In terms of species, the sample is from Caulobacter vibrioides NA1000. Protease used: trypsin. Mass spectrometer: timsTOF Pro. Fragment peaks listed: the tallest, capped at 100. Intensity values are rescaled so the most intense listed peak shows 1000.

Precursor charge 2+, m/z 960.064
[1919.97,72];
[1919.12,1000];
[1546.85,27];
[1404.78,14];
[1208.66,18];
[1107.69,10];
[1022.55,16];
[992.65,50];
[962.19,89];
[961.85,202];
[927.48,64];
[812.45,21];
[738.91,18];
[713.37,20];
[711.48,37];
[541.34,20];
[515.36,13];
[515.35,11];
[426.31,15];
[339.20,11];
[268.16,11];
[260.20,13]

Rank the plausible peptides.
1. KALLDGDVDPALPVAAILK	99%

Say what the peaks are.
mz,ion
1919.12,parent
927.48,b9
992.65,y10
711.48,y7
1546.85,b16
812.45,b8
541.34,b5
713.37,b7
1208.66,b12
738.91,y15-NH3^2
426.31,b4
1404.78,b14
260.20,y2
515.35,y5
1107.69,y11

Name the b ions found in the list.
b4, b5, b7, b8, b9, b12, b14 and b16.

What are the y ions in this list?
y2, y5, y7, y10 and y11.

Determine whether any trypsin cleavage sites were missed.
Count: 1. Location: after K1.

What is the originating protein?
6-phosphogluconolactonase (pgl, Q9A6N1), residues 202 to 220.